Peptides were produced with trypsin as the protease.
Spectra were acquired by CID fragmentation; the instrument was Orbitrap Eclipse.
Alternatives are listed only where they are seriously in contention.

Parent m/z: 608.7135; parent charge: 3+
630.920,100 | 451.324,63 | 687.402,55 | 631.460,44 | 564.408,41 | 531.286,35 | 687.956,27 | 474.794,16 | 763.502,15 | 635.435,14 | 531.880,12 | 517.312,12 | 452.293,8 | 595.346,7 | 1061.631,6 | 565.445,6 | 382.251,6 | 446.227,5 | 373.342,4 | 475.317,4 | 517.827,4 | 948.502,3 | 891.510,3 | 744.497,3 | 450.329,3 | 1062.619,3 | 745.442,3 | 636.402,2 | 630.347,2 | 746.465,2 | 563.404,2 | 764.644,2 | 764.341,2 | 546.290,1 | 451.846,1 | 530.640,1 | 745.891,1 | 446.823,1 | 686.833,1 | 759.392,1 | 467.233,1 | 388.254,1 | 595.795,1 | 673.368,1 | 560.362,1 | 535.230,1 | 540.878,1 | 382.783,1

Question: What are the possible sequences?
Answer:
#1 [+304.2071]-LAAALM[+15.9949]GIQAIK[+304.2071] [0.99]

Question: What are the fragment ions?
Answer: 382.25 = y4++, 451.32 = y1, 560.36 = b3, 564.41 = y2, 635.44 = y3, 744.50 = b5, 746.47 = y4-NH3, 763.50 = y4, 891.51 = b6, 1061.63 = b8, 1062.62 = b8 iso1

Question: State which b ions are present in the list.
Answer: b3, b5, b6 and b8.

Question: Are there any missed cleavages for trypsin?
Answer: No, none.

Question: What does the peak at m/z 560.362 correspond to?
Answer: The peak at m/z 560.362 comes from b3, that is, the first 3 residues (LAA), charge 1+.

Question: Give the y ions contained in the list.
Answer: y1, y2, y3 and y4.